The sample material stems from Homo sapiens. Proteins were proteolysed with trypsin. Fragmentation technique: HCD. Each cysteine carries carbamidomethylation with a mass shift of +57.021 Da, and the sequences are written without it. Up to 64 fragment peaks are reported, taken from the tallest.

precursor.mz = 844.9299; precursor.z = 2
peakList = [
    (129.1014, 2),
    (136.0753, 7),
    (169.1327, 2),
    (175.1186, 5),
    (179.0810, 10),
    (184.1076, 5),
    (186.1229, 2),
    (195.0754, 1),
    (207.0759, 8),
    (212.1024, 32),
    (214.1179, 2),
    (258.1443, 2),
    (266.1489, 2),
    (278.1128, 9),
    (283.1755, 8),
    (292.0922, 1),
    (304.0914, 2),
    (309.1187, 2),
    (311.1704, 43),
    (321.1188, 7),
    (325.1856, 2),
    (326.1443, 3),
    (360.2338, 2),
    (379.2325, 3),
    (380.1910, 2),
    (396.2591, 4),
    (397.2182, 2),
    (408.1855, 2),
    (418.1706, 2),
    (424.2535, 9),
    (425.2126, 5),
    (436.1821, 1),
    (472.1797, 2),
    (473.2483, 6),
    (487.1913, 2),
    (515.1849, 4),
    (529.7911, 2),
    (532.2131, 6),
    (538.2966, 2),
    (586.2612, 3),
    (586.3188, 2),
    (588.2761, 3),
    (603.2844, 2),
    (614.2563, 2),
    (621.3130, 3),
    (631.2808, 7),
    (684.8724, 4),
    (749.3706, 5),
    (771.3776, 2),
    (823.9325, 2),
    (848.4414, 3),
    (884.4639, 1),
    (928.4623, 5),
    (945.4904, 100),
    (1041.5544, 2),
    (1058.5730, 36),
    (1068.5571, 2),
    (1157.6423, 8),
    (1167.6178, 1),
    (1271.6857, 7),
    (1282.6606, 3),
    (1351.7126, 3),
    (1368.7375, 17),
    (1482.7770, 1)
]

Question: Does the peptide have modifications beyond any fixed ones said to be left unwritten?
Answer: The answer is yes: carbamylation on the N-terminus.

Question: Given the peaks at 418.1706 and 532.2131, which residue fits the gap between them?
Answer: The step is 114.0425; asparagine (N) has residue mass 114.0429 and matches it.

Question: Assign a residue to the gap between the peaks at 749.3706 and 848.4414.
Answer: Gap of 99.0708 observed, consistent with residue mass 99.0684 for valine (V).

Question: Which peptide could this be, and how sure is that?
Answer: [Carbamyl]-YNPNVLPVQCTGKR
Match confidence: near certain, 99%
Runners-up: none close

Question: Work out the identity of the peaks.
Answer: 175.1186 = y1, 360.2338 = y3, 621.3130 = y5, 749.3706 = y6, 848.4414 = y7, 945.4904 = y8, 473.2483 = y8^2+, 1058.5730 = y9, 529.7911 = y9^2+, 1157.6423 = y10, 1271.6857 = y11, 1368.7375 = y12, 684.8724 = y12^2+, 1482.7770 = y13, 207.0759 = b1, 321.1188 = b2, 418.1706 = b3, 532.2131 = b4, 631.2808 = b5, 928.4623 = y8-NH3, 1041.5544 = y9-NH3, 1351.7126 = y12-NH3, 304.0914 = b2-NH3, 515.1849 = b4-NH3, 614.2563 = b5-NH3, 179.0810 = a1, 603.2844 = a5, 184.1076 = internal NP-CO, 186.1229 = internal GK, 212.1024 = internal NP, 214.1179 = internal NV, 311.1704 = internal PNV, 325.1856 = internal PVQ, 326.1443 = internal NPN, 424.2535 = internal PNVL, 425.2126 = internal NPNV, 586.2612 = internal PVQCT, 136.0753 = imm(Y)

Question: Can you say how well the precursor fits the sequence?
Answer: -0.7 ppm, based on a calculated m/z of 844.9305.

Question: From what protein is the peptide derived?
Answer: Sodium/potassium-transporting ATPase subunit beta-1 (ATP1B1, P05026), residues 204 to 217.